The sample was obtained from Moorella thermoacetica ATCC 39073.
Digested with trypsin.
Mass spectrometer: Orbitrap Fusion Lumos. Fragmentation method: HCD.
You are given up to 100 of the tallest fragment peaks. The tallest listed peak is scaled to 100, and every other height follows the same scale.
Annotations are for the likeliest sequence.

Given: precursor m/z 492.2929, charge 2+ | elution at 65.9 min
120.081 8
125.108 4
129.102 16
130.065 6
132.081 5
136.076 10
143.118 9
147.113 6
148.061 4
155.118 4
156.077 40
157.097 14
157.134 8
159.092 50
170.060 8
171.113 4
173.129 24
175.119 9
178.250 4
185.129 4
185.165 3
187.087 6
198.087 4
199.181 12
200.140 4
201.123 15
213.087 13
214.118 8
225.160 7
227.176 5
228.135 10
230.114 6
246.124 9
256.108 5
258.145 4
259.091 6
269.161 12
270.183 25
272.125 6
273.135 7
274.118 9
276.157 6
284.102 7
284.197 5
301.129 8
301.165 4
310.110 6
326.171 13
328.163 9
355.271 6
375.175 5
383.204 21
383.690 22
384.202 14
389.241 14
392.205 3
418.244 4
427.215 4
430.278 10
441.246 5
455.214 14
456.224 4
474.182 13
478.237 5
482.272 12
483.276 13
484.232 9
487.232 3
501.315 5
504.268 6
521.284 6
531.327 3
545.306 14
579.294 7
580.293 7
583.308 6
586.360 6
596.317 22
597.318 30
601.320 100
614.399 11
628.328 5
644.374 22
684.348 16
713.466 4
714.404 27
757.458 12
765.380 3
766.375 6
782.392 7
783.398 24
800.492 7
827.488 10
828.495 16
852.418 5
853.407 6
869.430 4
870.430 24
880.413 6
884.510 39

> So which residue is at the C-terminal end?
Lysine (K)

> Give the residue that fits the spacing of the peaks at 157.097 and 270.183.
The spacing comes out at 113.086. That corresponds to leucine or isoleucine (L/I), residue mass 113.084.

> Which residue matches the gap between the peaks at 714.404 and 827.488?
The distance between the peaks is 113.084, which fits the residue mass of leucine or isoleucine (L/I), 113.084.

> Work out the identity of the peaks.
129.10: a2, 147.11: y1, 157.10: b2, 258.15: y2-H2O, 270.18: b3, 276.16: y2, 284.20: internal-GLL, 301.17: y5^2, 326.17: internal-LPD, 389.24: y3, 455.21: internal-PDIE, 504.27: y4, 583.31: y5-H2O, 601.32: y5, 714.40: y6, 827.49: y7, 884.51: y8

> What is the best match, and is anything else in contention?
VGLLPDIEK 0.99

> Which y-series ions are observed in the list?
y1, y2, y3, y4, y5, y6, y7 and y8.

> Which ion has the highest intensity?
m/z 601.320 is identified as y5, representing the last 5 residues (PDIEK), charge 1+.

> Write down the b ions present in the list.
b2 and b3.

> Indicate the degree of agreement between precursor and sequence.
The calculated m/z is 492.2922, so the error is +1.4 ppm.